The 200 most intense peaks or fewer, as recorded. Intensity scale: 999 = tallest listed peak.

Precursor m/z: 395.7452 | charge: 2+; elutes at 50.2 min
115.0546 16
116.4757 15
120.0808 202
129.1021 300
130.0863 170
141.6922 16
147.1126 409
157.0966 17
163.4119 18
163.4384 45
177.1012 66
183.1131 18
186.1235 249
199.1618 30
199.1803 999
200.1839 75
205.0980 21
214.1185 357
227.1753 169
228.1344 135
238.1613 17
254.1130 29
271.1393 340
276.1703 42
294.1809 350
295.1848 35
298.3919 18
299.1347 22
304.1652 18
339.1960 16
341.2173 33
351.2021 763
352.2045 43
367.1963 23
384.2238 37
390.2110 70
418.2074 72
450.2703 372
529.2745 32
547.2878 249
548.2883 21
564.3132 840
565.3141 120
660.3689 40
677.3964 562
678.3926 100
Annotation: Imm-F at 120.0808, y1-H2O+ at 129.1021, y1-NH3+ at 130.0863, y1+ at 147.1126, int(VG) at 157.0966, int(GF-CO) at 177.1012, int(NV-CO) at 186.1235, a2+ at 199.1803, a2+ 13C at 200.1839, int(GF) at 205.0980, int(NV) at 214.1185, b2+ at 227.1753, int(LN) at 228.1344, int(NVG) at 271.1393, y2-H2O+ at 276.1703, y2+ at 294.1809, y2+ 13C at 295.1848, int(VGF) at 304.1652, b3+ at 341.2173, y3+ at 351.2021, y3+ 13C at 352.2045, int(LNVG) at 384.2238, int(NVGF) at 418.2074, y4+ at 450.2703, y5-NH3+ at 547.2878, y5-NH3+ 13C at 548.2883, y5+ at 564.3132, y5+ 13C at 565.3141, y6-NH3+ at 660.3689, y6+ at 677.3964
ID: LLNVGFK
Certainty: secure
Mods: none | Calculated monoisotopic mass: 789.4749 Da | Mass error: +1.2 ppm | Backbone bonds with an ion: 6 of 6 | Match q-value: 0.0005 | Neutral mass: 789.476 Da | Order not fixed by the main ion series: none

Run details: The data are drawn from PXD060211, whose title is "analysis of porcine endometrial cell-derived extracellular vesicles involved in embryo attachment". Species of origin: Sus scrofa domesticus. Recorded for this sample: strain: primary endometrial cells; material: extracellular vesicles from cell culture medium; medium: DMEM without fetal bovine serum. Proteolytic enzyme: trypsin. Which instrument? Q Exactive.